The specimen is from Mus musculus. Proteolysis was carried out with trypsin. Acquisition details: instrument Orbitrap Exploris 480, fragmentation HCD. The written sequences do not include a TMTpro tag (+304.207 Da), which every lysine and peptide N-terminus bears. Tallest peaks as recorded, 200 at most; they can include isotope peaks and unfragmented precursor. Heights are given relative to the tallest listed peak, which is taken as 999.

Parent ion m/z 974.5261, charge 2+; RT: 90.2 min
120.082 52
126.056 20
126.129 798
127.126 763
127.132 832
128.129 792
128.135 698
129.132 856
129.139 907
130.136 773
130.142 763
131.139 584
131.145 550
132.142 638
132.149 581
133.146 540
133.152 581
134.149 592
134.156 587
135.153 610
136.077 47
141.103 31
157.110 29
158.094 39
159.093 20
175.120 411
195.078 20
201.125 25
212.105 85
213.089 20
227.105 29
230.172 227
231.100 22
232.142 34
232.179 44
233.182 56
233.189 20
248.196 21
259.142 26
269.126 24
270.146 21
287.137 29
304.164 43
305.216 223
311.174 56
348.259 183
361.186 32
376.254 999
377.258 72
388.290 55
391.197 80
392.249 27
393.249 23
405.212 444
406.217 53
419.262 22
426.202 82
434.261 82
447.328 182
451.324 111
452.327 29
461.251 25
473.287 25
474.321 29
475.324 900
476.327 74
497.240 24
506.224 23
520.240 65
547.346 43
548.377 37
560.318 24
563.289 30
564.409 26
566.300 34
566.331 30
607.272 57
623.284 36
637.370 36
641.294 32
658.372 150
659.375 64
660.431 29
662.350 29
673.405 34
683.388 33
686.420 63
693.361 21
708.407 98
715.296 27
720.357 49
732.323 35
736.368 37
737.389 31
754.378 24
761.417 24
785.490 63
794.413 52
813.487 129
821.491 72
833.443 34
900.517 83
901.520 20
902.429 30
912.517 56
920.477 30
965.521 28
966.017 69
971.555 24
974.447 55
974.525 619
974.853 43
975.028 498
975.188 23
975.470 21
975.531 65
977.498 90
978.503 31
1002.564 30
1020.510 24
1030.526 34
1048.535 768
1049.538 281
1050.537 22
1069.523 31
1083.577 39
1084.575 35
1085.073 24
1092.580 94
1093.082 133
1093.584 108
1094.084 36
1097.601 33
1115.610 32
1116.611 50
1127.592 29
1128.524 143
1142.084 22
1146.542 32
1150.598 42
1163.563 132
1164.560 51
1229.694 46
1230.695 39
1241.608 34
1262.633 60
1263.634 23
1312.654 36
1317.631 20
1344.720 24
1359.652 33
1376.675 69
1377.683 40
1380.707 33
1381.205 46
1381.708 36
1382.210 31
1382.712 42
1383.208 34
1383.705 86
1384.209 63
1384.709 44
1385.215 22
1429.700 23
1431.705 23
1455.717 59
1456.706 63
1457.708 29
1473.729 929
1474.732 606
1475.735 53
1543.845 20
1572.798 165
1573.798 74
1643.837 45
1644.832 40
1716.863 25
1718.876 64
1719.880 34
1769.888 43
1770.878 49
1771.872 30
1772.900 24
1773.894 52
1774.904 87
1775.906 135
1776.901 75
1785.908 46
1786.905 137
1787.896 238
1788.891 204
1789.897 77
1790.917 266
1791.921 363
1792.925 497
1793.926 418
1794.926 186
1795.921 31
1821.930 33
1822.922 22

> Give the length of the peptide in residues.
Its length is 16 residues.

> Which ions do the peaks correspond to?
175.120 y1 +R | 304.164 y2 +E | 405.212 y3 +T | 520.240 y4 +D | 607.272 y5 +S | 720.357 y6 +I | 833.443 y7 +I | 920.477 y8 +S | 977.498 y9 +G | 1048.535 y10 +A | 1163.563 y11 +D | 1262.633 y12 +V | 1376.675 y13 +N | 1473.729 y14 +P | 1572.798 y15 +V | 376.254 b1 +A | 475.324 b2 +V | 686.420 b4 +PN | 785.490 b5 +V | 900.517 b6 +D | 971.555 b7 +A | 1115.610 b9 +GS | 1543.845 b13 | 157.110 y1-H2O | 158.094 y1-NH3 | 287.137 y2-NH3 | 1030.526 y10-H2O | 1146.542 y11-NH3 | 1359.652 y13-NH3 | 1455.717 y14-H2O | 1456.706 y14-NH3 | 1097.601 b9-H2O | 348.259 a1 | 447.328 a2 | 965.521 prec-H2O^2 | 966.017 prec-NH3^2 | 974.525 prec^2 | 201.125 internal-SI | 212.105 internal-PN | 213.089 internal-TE-H2O | 231.100 internal-TE | 311.174 internal-VPN | 426.202 internal-PNVD | 497.240 internal-PNVDA | 305.216 whole tag | 126.129 reporter | 127.126 reporter | 127.132 reporter | 128.129 reporter | 128.135 reporter | 129.132 reporter | 129.139 reporter | 130.136 reporter | 130.142 reporter | 131.139 reporter | 131.145 reporter | 132.142 reporter | 132.149 reporter | 133.146 reporter | 133.152 reporter | 134.149 reporter | 134.156 reporter | 135.153 reporter | 377.258 b1 M+1 | 406.217 y3 M+1 | 476.327 b2 M+1 | 901.520 b6 M+1 | 975.028 prec^2 M+1 | 975.531 prec^2 M+2 | 978.503 y9 M+1 | 1049.538 y10 M+1 | 1050.537 y10 M+2 | 1164.560 y11 M+1 | 1263.634 y12 M+1 | 1377.683 y13 M+1 | 1457.708 y14-NH3 M+1 | 1474.732 y14 M+1 | 1475.735 y14 M+2 | 1573.798 y15 M+1

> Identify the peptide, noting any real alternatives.
AVPNVDAGSIISDTER (0.99)